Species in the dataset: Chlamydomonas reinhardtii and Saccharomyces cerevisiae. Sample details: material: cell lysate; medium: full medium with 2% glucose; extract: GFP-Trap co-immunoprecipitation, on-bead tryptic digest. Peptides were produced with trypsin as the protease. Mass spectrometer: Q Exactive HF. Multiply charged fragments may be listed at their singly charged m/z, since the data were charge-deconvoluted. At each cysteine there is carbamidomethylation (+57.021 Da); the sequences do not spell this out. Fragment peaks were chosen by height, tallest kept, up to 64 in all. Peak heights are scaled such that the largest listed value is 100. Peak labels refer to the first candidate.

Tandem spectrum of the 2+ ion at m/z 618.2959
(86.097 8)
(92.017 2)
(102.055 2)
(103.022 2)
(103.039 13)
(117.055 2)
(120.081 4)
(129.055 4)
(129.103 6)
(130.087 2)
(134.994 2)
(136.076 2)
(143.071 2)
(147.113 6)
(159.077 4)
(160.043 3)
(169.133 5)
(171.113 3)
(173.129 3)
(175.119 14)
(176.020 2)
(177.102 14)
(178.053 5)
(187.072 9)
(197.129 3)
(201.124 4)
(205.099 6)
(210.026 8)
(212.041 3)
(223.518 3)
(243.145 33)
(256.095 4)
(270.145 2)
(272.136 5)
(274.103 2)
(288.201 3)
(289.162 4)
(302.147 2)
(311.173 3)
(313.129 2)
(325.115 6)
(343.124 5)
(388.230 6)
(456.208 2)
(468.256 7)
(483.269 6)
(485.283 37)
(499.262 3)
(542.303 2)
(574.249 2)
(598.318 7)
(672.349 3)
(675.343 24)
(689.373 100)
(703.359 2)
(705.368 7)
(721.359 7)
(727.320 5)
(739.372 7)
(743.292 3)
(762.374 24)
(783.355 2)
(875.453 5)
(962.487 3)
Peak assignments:
86.097 imm. L/I
159.077 a2+
175.119 y1+
187.072 b2+
256.095 b3-H2O+
274.103 b3+
302.147 y3-NH3+
343.124 b4-H2O+
456.208 b5-H2O+
675.343 y7+
762.374 y8+
875.453 y9+
962.487 y10+
Matches: {"DASSLSPTSAGSR": "99%"}
Modifications: none
Theoretical neutral mass: 1234.5790 Da
Mass error: -1.4 ppm
Backbone bonds with an ion: 6 of 12
Taxon: Saccharomyces cerevisiae
Order taken from the database: D1-A2, P7-S12